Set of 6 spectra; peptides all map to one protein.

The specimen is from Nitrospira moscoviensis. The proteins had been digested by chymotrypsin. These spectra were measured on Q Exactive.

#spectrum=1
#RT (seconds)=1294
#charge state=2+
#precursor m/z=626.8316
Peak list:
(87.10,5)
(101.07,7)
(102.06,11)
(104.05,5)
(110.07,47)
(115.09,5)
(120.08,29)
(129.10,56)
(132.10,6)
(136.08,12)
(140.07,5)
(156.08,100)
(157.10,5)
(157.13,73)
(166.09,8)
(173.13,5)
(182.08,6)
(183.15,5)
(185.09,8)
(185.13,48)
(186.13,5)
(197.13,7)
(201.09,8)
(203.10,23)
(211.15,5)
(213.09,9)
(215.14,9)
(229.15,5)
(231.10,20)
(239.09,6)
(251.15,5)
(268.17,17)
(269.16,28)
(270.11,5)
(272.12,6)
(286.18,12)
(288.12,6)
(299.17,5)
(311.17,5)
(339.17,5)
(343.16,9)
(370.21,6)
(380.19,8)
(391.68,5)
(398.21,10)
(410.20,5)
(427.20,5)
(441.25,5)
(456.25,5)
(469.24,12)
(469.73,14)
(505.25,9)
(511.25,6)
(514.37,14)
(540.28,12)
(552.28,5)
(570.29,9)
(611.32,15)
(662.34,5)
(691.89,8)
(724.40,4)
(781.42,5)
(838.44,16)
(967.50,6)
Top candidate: ALTEGGLAAAEIH (confidence 99%)
Identified fragments: 102.06 (imm E); 110.07 (imm H); 156.08 (y1); 157.13 (a2); 185.13 (b2); 197.13 (internal LT-H2O); 201.09 (internal AE); 203.10 (internal TE-CO); 213.09 (internal TE-H2O); 215.14 (internal LT); 231.10 (internal TE); 251.15 (y2-H2O); 268.17 (b3-H2O); 269.16 (y2); 270.11 (internal TEG-H2O); 272.12 (internal AAE); 286.18 (b3); 288.12 (internal TEG); 299.17 (internal GGLA); 343.16 (internal AAAE); 380.19 (y3-H2O); 398.21 (y3); 469.24 (y4); 511.25 (b6-H2O); 540.28 (y5); 611.32 (y6); 724.40 (y7); 781.42 (y8); 838.44 (y9)

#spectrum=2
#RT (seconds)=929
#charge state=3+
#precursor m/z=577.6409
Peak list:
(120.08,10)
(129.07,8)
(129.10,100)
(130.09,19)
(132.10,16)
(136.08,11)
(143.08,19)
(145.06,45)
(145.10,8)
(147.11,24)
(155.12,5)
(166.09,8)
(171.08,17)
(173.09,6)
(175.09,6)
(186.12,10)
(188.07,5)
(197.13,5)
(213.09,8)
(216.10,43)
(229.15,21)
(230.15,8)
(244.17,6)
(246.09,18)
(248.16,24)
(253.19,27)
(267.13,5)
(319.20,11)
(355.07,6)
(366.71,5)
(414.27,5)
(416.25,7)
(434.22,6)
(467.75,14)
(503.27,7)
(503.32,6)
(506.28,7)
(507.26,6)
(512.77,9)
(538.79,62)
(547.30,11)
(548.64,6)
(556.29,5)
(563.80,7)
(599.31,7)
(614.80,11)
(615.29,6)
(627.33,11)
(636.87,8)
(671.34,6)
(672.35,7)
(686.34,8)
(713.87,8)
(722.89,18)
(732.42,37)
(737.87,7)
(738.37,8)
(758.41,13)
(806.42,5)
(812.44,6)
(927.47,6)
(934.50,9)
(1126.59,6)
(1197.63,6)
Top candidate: SGAAGDKDRLAADLAATK (confidence 99%)
Identified fragments: 129.10 (y1-H2O); 130.09 (y1-NH3); 145.06 (b2); 147.11 (y1); 216.10 (b3); 230.15 (y2-H2O); 248.16 (y2); 319.20 (y3); 503.32 (y5); 512.77 (b11-H2O^2); 614.80 (b13^2); 636.87 (y12^2); 671.34 (b14^2); 672.35 (y7-NH3); 722.89 (y14^2); 758.41 (y15^2)

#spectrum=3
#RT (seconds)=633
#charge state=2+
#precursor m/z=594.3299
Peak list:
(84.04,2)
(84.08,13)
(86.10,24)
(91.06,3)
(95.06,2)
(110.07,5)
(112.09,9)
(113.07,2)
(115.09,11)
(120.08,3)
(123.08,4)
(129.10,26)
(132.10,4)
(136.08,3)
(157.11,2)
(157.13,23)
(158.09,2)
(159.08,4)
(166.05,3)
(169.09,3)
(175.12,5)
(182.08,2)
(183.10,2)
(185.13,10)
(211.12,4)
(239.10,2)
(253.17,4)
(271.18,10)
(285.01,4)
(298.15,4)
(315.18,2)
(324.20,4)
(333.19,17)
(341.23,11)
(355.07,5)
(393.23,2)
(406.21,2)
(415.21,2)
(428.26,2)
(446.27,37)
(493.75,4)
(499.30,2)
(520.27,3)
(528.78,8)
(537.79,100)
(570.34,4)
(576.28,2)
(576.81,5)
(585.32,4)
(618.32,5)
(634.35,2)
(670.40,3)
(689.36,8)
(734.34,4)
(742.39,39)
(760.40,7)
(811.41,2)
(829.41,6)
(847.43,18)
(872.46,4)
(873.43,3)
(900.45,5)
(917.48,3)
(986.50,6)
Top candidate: ALRSAAGDSARL (confidence 99%)
Identified fragments: 86.10 (imm L/I); 112.09 (imm R-NH3); 132.10 (y1); 157.13 (a2); 159.08 (internal SA); 185.13 (b2); 271.18 (y2-NH3); 315.18 (internal RSA); 324.20 (b3-NH3); 341.23 (b3); 406.21 (b9-H2O^2); 415.21 (b9^2); 428.26 (b4); 446.27 (y4); 493.75 (y10-NH3^2); 499.30 (b5); 520.27 (b11-NH3^2); 528.78 (b11^2); 570.34 (b6); 585.32 (precursor-H2O^2); 618.32 (y6); 689.36 (y7); 742.39 (b8); 760.40 (y8); 811.41 (b9-H2O); 829.41 (b9); 847.43 (y9); 872.46 (a10); 900.45 (b10); 986.50 (y10-NH3)

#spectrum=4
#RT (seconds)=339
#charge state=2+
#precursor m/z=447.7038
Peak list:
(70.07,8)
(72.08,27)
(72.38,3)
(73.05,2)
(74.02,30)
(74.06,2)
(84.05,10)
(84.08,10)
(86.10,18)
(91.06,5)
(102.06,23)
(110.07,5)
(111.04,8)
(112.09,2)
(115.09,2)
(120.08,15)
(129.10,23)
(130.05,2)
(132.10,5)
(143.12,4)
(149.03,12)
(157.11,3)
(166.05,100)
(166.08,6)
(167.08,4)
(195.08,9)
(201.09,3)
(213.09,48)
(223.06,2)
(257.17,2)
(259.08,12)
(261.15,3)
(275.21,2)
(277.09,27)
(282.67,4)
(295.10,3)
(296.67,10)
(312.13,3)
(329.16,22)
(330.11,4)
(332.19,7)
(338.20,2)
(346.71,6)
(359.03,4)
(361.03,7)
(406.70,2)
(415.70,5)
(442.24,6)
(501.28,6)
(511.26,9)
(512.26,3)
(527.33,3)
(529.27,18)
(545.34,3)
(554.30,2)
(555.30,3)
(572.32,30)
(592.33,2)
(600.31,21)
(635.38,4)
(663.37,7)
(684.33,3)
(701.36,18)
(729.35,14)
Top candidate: RGDLSAEM[Oxidation] (confidence 99%)
Identified fragments: 84.05 (imm E-H2O); 86.10 (imm L/I); 102.06 (imm E); 112.09 (imm R-NH3); 166.05 (y1); 277.09 (y2-H2O); 295.10 (y2); 312.13 (b3-NH3); 329.16 (b3); 415.70 (precursor-CH4SO^2); 442.24 (b4); 501.28 (a5); 511.26 (b5-H2O); 529.27 (b5); 572.32 (a6); 600.31 (b6); 701.36 (a7); 729.35 (b7)

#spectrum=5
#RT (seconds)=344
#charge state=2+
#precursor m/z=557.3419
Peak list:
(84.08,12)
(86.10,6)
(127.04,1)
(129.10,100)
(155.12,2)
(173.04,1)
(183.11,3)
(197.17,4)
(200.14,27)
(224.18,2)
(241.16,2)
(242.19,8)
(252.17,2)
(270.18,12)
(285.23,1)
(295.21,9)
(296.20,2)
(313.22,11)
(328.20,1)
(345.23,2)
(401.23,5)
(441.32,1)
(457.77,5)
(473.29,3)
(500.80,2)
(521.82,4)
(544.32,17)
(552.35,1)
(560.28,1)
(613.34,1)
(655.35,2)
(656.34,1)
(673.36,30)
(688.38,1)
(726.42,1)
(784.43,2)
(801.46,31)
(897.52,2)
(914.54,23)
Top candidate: AKLKEAQRGL (confidence 99%)
Identified fragments: 84.08 (imm K-NH3); 86.10 (imm L/I); 183.11 (b2-NH3); 200.14 (b2); 242.19 (internal KL); 285.23 (a3); 295.21 (b3-H2O); 296.20 (b3-NH3); 313.22 (b3); 328.20 (y3-NH3); 345.23 (y3); 401.23 (y7^2); 441.32 (b4); 457.77 (y8^2); 473.29 (y4); 521.82 (y9^2); 544.32 (y5); 552.35 (b5-H2O); 655.35 (y6-H2O); 656.34 (y6-NH3); 673.36 (y6); 784.43 (y7-NH3); 801.46 (y7); 897.52 (y8-NH3); 914.54 (y8)

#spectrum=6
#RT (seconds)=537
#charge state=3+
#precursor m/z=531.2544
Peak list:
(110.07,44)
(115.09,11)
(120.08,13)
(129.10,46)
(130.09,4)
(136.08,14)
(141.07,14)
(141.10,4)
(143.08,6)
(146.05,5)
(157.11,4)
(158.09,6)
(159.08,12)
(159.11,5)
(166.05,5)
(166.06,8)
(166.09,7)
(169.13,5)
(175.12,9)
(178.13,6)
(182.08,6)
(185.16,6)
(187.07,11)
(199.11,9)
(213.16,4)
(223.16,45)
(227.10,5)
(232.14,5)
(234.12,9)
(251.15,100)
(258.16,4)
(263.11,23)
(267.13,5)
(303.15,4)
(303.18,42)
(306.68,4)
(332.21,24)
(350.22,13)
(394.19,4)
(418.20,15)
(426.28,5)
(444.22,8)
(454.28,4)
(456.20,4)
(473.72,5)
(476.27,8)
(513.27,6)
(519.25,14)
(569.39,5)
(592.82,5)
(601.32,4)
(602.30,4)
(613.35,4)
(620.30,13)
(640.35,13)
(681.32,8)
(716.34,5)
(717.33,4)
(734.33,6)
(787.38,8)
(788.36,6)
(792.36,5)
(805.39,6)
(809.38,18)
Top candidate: ADTRPVM[Oxidation]ANTTDAGR (confidence 99%)
Identified fragments: 157.11 (y1-H2O); 158.09 (y1-NH3); 159.08 (a2); 175.12 (y1); 187.07 (b2); 232.14 (y2); 303.18 (y3); 394.19 (b7^2); 418.20 (y4); 444.22 (b4); 454.28 (internal TRPV); 519.25 (y5); 620.30 (y6); 640.35 (b6); 716.34 (y7-H2O); 734.33 (y7); 787.38 (b7); 788.36 (y8-NH3); 805.39 (y8)

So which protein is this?
Putative Outer membrane protein, OmpA/MotB family (NITMOv2_0198, A0A0K2G6R5).

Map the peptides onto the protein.
ALRSAAGDSARL (98-109), SGAAGDKDRLAADLAATK (152-169), RGDLSAEM (259-266), AKLKEAQRGL (267-276), ALTEGGLAAAEIH (374-386), ADTRPVMANTTDAGR (389-403).

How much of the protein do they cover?
76 of the 415 residues, or 18%.